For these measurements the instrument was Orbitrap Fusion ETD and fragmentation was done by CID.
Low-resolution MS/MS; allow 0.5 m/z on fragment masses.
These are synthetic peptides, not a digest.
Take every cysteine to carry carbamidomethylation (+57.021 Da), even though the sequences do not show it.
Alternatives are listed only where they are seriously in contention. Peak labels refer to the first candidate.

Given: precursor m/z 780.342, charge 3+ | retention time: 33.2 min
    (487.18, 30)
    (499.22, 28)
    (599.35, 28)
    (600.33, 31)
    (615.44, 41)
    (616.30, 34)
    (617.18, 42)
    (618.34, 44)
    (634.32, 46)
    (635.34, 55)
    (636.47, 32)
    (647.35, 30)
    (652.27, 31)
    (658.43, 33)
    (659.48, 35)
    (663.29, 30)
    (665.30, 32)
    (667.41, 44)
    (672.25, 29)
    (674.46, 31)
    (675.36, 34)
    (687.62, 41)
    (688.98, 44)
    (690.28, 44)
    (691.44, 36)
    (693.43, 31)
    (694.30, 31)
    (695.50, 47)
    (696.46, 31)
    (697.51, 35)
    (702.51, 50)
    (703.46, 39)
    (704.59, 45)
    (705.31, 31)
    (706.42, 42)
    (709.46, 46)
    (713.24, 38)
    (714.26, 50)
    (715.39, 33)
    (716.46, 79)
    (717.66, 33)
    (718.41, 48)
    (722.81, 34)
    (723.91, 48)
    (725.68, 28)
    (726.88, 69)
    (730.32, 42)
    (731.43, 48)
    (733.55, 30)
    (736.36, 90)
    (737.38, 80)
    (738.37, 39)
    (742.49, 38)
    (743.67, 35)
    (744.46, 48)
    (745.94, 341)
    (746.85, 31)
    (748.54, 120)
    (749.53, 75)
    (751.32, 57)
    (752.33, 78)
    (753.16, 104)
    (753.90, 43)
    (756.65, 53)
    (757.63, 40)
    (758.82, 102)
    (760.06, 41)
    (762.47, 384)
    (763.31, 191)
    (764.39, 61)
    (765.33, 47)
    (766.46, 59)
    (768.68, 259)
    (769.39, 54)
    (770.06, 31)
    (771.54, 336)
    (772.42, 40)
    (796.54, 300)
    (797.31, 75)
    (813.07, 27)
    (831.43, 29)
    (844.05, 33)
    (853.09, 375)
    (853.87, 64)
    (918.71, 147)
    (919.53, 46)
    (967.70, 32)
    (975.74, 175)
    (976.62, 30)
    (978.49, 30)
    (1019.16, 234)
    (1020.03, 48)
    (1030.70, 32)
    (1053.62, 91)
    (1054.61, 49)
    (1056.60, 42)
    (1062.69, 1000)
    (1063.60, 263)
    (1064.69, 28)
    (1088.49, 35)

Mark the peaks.
635.34 b6; 745.94 y12^2+; 748.54 b7; 749.53 b7 isotope; 796.54 y13^2+; 853.09 y14^2+; 918.71 y15^2+; 975.74 y16^2+; 1019.16 y17^2+; 1053.62 y18-H2O^2+; 1062.69 y18^2+

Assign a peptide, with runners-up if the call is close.
SQSSNMLTPYDYSSVM[+15.9949]HYGR
Conf.: 0.99
Competing matches: none close

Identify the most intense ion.
The signal at m/z 1062.69 is annotated y18^2+: the last 18 residues (SSNMLTPYDYSSVMHYGR), charge 2+.

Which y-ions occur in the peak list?
y12, y13, y14, y15, y16, y17 and y18.

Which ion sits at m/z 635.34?
For m/z 635.34, the assignment is b6: the first 6 residues (SQSSNM), charge 1+.

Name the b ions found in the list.
b6 and b7.